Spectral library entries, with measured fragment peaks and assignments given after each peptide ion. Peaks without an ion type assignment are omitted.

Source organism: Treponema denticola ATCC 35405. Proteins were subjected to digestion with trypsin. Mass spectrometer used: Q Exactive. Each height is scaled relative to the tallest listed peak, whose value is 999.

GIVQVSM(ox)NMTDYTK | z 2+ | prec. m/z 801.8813
143.118(999) a2+
136.076(980) Imm-Y
129.102(968) y1-H2O+
171.113(885) b2+
147.113(605) y1+
1042.451(472) y9-CH4SO+
270.181(466) b3+
411.225(391) y3+
130.086(377) y1-NH3+
248.161(305) y2+
526.249(257) y4+
1106.451(256) y9+
1141.520(251) y10-CH4SO+
627.298(216) y5+
398.242(153) b4+
955.419(141) y8-CH4SO+
315.166(124) int QVS
872.387(121) y7+
1205.520(119) y10+
381.214(104) b4-NH3+
P(correct): 95%

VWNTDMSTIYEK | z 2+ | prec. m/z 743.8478
159.092(999) Imm-W
258.162(986) a2+
439.219(792) y3+
136.076(712) Imm-Y
286.156(618) b2+
129.102(585) y1-H2O+
147.113(533) y1+
130.086(315) y1-NH3+
276.155(276) y2+
1201.540(262) y10+
331.125(251) int NTD
740.382(247) y6+
871.424(222) y7+
552.305(219) y4+
653.350(170) y5+
1087.495(160) y9+
462.164(136) int NTDM
P(correct): 99%

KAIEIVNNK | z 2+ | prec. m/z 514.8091
129.102(999) y1-H2O+
375.199(165) y3+
314.171(130) int AIE
147.113(125) y1+
130.086(117) y1-NH3+
261.156(113) y2+
474.267(105) y4+
200.139(83) b2+
244.129(82) y2-NH3+
358.172(82) y3-NH3+
716.394(81) y6+
183.113(78) b2-NH3+
587.352(73) y5+
900.513(63) y8+
829.476(60) y7+
356.218(54) int IEI
427.253(53) int AIEI
295.213(52) b3-H2O+
182.129(51) b2-H2O+
313.223(49) b3+
555.351(48) b5+
457.241(42) y4-NH3+
442.271(30) b4+
296.195(30) b3-NH3+
527.358(29) a5+
425.238(28) b4-NH3+
213.124(27) b4-NH3++
424.257(24) b4-H2O+
328.160(23) int VNN
285.229(22) a3+
342.203(22) int EIV
699.370(22) y6-NH3+
P(correct): 99%

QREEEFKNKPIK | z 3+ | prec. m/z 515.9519
129.102(999) y1-H2O+
130.086(303) y1-NH3+
147.113(293) y1+
120.081(273) Imm-F
672.296(265) b5+
357.250(209) y3+
183.150(144) int PI-CO
543.252(117) b4+
644.302(98) a5+
599.389(95) y5+
819.367(81) b6+
791.368(77) a6+
243.146(76) int KN
586.791(65) b9-NH3++
211.144(65) int PI
655.269(63) b5-NH3+
947.460(63) b7+
654.286(57) b5-H2O+
339.240(57) y3-H2O+
522.744(56) b8-NH3++
268.140(49) b2-NH3+
727.483(46) y6+
526.227(46) b4-NH3+
414.210(37) b3+
485.347(37) y4+
260.196(33) y2+
285.168(30) b2+
595.306(30) b9++
276.172(29) int FK
1061.516(29) b8+
582.368(28) y5-NH3+
531.260(28) b8++
371.242(26) int KNK
634.831(26) b10-H2O++
635.324(25) b10-NH3++
929.455(24) b7-H2O+
364.247(23) y6++
437.781(23) y7++
P(correct): 99%